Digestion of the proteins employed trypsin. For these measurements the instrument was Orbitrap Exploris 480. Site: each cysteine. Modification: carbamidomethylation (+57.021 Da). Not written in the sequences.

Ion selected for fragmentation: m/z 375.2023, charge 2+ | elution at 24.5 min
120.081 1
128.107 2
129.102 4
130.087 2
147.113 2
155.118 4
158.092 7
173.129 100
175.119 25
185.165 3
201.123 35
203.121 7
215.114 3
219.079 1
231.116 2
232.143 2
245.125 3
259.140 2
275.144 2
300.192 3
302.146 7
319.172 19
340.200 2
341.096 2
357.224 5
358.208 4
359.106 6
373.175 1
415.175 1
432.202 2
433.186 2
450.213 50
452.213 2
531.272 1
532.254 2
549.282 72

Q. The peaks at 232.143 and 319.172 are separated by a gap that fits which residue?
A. That is a gap of 87.029, so it matches serine (S) (residue mass 87.032).

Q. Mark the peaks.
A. 175.119 y1 +R; 232.143 y2 +G; 319.172 y3 +S; 450.213 y4 +M; 549.282 y5 +V; 275.144 y5++; 201.123 b2 +SL; 300.192 b3 +V; 158.092 y1-NH3; 215.114 y2-NH3; 302.146 y3-NH3; 432.202 y4-H2O; 433.186 y4-NH3; 531.272 y5-H2O; 532.254 y5-NH3; 173.129 a2; 203.121 internal VM-CO; 219.079 internal MS; 231.116 internal VM

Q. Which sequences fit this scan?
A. SLVMSGR (prob. 95%)

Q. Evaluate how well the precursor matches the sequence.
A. The calculated m/z equals 375.2024; accordingly, the error equals -0.1 ppm.

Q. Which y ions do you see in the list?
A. y1, y2, y3, y4 and y5.

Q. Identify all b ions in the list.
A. b2 and b3.

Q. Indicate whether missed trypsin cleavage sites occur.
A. No missed cleavages.